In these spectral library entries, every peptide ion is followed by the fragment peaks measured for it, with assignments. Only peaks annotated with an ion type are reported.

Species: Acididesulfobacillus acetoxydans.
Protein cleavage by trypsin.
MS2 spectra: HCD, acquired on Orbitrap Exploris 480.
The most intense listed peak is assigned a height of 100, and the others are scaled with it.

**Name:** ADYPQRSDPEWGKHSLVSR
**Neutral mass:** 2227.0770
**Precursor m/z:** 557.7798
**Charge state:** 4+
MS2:
110.072 8% "immonium H"
136.076 100% "immonium Y"
159.078 12% "a2"
159.094 13% "immonium W"
175.120 18% "y1"
187.073 14% "b2"
349.704 22% "y6++"
432.573 8% "y11+++"
535.299 37% "y9++"
561.339 25% "y5"
584.280 27% "internal PQRSD"
591.305 9% "y10-NH3++"
594.644 12% "y15+++"
626.995 97% "y16+++"
648.349 65% "y11++"
681.349 41% "y17+++"
698.396 34% "y6"
719.688 19% "y18+++"
883.522 10% "y8"
$$$$
Est. probability: 0.99

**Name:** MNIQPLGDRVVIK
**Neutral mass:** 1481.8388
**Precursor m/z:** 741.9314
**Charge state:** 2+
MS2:
104.053 7% "immonium M"
129.103 5% "y1-H2O"
130.087 4% "y1-NH3"
147.114 8% "y1"
228.136 3% "internal NI"
242.152 5% "internal IQ"
246.092 50% "b2"
260.198 6% "y2"
356.193 3% "internal NIQ"
359.176 24% "b3"
470.205 3% "b4-NH3"
487.237 7% "b4"
498.816 8% "y9++"
553.843 4% "y10-H2O++"
554.333 10% "y10-NH3++"
614.437 4% "y5"
619.389 6% "y11++"
676.415 4% "y12++"
733.417 4% "precursor-NH3++"
786.487 8% "y7"
899.572 4% "y8"
978.604 6% "y9-H2O"
996.625 100% "y9"
1107.665 6% "y10-NH3"
1124.684 15% "y10"
1223.665 10% "b11"
1237.777 5% "y11"
1336.750 5% "b12"
$$$$
Est. probability: 0.99